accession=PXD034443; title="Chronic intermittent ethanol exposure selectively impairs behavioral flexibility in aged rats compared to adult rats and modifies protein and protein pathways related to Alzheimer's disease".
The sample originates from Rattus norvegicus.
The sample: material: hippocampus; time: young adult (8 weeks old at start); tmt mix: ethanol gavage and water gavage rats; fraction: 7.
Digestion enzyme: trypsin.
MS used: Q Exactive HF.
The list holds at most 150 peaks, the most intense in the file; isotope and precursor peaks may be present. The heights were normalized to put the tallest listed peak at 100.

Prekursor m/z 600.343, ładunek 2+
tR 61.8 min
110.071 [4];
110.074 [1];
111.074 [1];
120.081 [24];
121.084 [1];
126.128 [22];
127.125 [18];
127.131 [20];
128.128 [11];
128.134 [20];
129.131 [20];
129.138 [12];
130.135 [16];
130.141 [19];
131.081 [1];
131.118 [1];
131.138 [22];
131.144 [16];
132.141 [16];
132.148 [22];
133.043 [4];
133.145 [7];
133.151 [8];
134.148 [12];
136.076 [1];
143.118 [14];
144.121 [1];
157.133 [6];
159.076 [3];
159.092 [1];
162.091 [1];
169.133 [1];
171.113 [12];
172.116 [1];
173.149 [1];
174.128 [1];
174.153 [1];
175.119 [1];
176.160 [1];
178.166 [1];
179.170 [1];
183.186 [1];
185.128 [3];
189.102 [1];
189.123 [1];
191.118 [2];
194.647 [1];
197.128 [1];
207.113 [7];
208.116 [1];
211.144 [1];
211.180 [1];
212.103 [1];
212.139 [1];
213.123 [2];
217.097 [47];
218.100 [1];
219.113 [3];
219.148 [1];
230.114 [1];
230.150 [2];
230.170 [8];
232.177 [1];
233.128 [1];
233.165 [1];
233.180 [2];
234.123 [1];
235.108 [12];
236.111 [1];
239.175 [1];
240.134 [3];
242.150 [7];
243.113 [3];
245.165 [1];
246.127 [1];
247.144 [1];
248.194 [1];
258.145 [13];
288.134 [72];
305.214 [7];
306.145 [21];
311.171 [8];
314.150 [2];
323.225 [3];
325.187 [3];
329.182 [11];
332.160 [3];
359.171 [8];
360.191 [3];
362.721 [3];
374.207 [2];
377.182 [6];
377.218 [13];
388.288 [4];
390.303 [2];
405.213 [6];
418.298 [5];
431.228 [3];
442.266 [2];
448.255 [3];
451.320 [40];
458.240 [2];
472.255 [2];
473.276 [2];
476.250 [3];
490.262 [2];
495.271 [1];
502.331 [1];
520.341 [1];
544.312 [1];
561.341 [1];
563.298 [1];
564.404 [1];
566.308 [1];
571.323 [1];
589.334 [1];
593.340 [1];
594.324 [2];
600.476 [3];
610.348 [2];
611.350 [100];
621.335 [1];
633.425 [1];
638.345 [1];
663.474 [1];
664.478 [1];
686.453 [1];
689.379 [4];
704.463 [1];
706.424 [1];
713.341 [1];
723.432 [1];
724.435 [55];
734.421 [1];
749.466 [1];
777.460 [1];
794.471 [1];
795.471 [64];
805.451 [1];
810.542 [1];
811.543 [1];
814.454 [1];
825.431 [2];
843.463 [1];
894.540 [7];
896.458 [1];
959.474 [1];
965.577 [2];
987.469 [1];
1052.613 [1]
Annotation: 451.320 is y1+; 611.350 is y2+; 724.435 is y3+; 795.471 is y4+; 894.540 is y5+; 965.577 is y6+; 1052.613 is y7+; 235.108 is b2+; 306.145 is b3+; 405.213 is b4+; 476.250 is b5+; 589.334 is b6+; 593.340 is y2-H2O+; 594.324 is y2-NH3+; 706.424 is y3-H2O+; 777.460 is y4-H2O+; 217.097 is b2-H2O+; 288.134 is b3-H2O+; 458.240 is b5-H2O+; 571.323 is b6-H2O+; 207.113 is a2+; 377.218 is a4+; 448.255 is a5+; 561.341 is a6+; 131.081 is internal SA-CO; 143.118 is internal AV-CO; 157.133 is internal AL-CO; 159.076 is internal SA; 171.113 is internal AV; 185.128 is internal AL; 240.134 is internal SAV-H2O; 242.150 is internal AVA; 258.145 is internal SAV; 329.182 is internal SAVA; 120.081 is imm F; 133.043 is imm C(cam); 305.214 is cleaved tag; 126.128 is tag reporter; 127.125 is tag reporter; 127.131 is tag reporter; 128.128 is tag reporter; 128.134 is tag reporter; 129.131 is tag reporter; 129.138 is tag reporter; 130.135 is tag reporter; 130.141 is tag reporter; 131.138 is tag reporter; 131.144 is tag reporter; 132.141 is tag reporter; 132.148 is tag reporter; 133.145 is tag reporter; 133.151 is tag reporter; 134.148 is tag reporter; 121.084 is imm F M+1; 144.121 is internal AV-CO M+1; 172.116 is internal AV M+1; 208.116 is a2+ M+1; 218.100 is b2-H2O+ M+1; 236.111 is b2+ M+1
Best candidate: FSAVALC(+57.02)K(+304.21)
ID confidence: almost certain, 99%
Chemical formula: C48[13C]7H91N11[15N]2O14S
Theoretical neutral mass: 1198.6705 Da
Matched intensity: 86%
Protein: Ubiquitin carboxyl-terminal hydrolase isozyme L1 (Uchl1, Q00981)
Measured neutral mass: 1198.671 Da
Order not shown by the fragments: none